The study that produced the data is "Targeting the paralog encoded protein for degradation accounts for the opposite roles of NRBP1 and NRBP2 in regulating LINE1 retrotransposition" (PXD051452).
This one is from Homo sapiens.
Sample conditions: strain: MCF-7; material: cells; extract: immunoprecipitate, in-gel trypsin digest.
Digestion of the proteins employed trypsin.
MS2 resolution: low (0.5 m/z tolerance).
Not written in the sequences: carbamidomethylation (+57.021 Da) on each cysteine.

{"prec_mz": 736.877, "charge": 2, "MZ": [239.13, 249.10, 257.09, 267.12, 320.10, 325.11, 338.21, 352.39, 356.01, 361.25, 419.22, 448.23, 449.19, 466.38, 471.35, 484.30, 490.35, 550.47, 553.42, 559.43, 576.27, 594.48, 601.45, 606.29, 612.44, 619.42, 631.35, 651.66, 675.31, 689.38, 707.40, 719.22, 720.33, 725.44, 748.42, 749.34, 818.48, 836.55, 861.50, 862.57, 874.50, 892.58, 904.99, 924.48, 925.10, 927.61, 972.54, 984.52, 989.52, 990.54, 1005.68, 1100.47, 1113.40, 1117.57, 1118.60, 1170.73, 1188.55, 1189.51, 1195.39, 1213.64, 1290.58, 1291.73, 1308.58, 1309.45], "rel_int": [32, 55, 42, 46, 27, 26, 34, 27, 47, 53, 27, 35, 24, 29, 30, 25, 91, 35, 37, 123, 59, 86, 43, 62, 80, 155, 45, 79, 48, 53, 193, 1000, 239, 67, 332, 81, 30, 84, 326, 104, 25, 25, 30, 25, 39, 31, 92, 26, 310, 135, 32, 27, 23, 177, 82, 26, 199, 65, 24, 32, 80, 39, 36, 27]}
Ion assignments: 361.25 = y3; 490.35 = y4; 619.42 = y5; 748.42 = y6; 861.50 = y7; 989.52 = y8; 1117.57 = y9; 559.43 = y9^2+; 1188.55 = y10; 484.30 = b4; 612.44 = b5; 725.44 = b6; 1213.64 = b10; 601.45 = y5-H2O; 972.54 = y8-NH3; 1170.73 = y10-H2O; 267.12 = b2-H2O; 338.21 = b3-H2O; 466.38 = b4-H2O; 707.40 = b6-H2O; 836.55 = b7-H2O; 1308.58 = b11-H2O; 257.09 = a2; 749.34 = y6 13C; 862.57 = y7 13C; 990.54 = y8 13C; 1118.60 = y9 13C; 1189.51 = y10 13C; 1309.45 = b11-H2O 13C
Peptide: [+42.0106]-ELAQQIEEETIK
Reliability: low, 60%
Alternatives: another sequence or form - low, 40%
Observed mass: 1471.739 Da